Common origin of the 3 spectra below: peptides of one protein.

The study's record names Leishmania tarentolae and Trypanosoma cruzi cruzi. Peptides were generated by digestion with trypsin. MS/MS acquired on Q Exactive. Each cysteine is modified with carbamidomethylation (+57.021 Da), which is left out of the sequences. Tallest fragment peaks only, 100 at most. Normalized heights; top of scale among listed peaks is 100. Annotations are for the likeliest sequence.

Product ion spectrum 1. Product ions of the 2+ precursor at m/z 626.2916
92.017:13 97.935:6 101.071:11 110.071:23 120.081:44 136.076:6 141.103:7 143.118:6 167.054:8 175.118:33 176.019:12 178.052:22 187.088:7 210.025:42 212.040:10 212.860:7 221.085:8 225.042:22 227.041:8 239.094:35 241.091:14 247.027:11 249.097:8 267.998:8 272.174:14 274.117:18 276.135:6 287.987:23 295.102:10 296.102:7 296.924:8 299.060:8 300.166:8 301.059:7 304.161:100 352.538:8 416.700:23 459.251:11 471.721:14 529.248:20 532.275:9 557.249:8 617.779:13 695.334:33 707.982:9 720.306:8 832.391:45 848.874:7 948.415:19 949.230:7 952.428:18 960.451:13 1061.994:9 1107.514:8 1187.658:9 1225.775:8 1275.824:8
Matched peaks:
- y1 +R, 175.118
- y2 +E, 304.161
- y4 +LD, 532.275
- y5 +Y, 695.334
- y6 +H, 832.391
- y6 2+, 416.700
- y7 +Q, 960.451
- y8 +F, 1107.514
- b5, 557.249
- b6 +Y, 720.306
- b8 +LD, 948.415
- y7-H2O 2+, 471.721
- b3-H2O, 274.117
- a5, 529.248
- precursor-NH3 2+, 617.779
- internal FQ, 276.135
- Imm-Q, 101.071
- Imm-H, 110.071
- Imm-F, 120.081
- Imm-Y, 136.076
First choice: GSFQHYLDER (99%)

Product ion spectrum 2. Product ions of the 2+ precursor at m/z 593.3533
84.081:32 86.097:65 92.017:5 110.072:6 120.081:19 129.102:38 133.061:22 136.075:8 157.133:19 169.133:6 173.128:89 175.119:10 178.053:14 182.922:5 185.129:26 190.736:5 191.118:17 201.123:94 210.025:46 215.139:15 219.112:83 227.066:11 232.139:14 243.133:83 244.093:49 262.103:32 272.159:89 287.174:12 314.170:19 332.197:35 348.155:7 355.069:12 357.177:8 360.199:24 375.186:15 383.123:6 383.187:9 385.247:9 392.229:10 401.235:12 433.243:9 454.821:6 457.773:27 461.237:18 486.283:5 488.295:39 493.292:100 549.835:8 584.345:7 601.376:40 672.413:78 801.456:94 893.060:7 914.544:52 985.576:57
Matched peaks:
- y1 +R, 175.119
- y2 +G, 232.139
- y3 +Q, 360.199
- y4 +K, 488.295
- y5 +I, 601.376
- y6 +A, 672.413
- y7 +E, 801.456
- y7 2+, 401.235
- y8 +L, 914.544
- y8 2+, 457.773
- y9 +A, 985.576
- y9 2+, 493.292
- y10 2+ +L, 549.835
- b2 +SL, 201.123
- b3 +A, 272.159
- b4 +L, 385.247
- y7-H2O 2+, 392.229
- a2, 173.128
- precursor-H2O 2+, 584.345
- internal LA-CO, 157.133
- internal LA, 185.129
- internal LE-CO, 215.139
- internal LE, 243.133
- internal ALE, 314.170
- Imm-K-NH3, 84.081
- Imm-L/I, 86.097
First choice: SLALEAIKQGR (99%)

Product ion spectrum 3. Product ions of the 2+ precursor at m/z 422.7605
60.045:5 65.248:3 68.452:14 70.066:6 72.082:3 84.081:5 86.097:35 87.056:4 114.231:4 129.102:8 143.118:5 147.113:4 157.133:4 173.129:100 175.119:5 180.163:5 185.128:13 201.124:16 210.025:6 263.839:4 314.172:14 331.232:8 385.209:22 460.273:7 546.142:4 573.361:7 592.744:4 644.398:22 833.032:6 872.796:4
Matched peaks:
- y1 +K, 147.113
- y3 +AI, 331.232
- y4 +E, 460.273
- y5 +L, 573.361
- y6 +A, 644.398
- b2 +SL, 201.124
- y1-H2O, 129.102
- a1, 60.045
- a2, 173.129
- internal LA-CO, 157.133
- internal LA, 185.128
- internal ALE, 314.172
- internal ALEA, 385.209
- Imm-K-NH3, 84.081
- Imm-L/I, 86.097
First choice: SLALEAIK (99%)

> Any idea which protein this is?
Uncharacterized protein (C3747_64g725c, A0A2V2WK72, Trypanosoma cruzi).

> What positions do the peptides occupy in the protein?
SLALEAIK (32-39), SLALEAIKQGR (32-42), GSFQHYLDER (120-129).

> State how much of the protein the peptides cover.
21 of 144 residues; coverage 15%.